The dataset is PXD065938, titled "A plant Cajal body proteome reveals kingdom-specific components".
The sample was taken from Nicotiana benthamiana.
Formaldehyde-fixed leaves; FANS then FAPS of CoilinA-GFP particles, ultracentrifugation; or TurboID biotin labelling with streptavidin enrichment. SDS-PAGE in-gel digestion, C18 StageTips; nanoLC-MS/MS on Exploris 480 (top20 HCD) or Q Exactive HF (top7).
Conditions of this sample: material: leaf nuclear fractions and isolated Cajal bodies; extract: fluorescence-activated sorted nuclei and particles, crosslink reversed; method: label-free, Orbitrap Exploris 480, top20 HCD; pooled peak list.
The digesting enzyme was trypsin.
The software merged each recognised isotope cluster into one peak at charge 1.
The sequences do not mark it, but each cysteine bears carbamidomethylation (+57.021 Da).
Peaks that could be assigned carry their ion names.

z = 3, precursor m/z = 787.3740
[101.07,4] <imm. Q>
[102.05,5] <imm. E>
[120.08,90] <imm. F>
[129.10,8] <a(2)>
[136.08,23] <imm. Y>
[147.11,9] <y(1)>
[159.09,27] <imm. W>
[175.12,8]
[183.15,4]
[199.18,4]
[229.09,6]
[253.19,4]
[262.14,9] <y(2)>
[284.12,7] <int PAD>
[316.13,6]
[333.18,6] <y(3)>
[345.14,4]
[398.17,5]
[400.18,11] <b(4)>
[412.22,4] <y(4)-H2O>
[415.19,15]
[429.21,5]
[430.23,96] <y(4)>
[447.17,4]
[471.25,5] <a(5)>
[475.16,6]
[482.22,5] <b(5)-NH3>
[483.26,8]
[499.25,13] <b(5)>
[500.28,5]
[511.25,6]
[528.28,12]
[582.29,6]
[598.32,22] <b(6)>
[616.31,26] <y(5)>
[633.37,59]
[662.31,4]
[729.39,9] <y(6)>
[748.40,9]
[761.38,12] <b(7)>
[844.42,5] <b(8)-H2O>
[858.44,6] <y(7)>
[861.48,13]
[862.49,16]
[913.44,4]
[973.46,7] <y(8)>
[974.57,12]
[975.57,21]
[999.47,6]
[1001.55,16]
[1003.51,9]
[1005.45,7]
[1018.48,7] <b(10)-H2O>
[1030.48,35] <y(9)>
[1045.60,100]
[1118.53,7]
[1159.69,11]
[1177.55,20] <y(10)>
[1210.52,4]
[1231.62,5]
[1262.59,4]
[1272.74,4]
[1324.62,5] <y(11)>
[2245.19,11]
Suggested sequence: VGDQVVYTSSFFGDELWPADK
P(correct): 99%
PTMs: none; Chemical formula: C109H154N24O35; Theoretical neutral mass: 2359.1008 Da; Explained intensity: 53%; Bond coverage: 15 of 20; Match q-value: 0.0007; Measured neutral mass: 2359.100 Da; Order not shown by the fragments: V1-Q4, T8-S10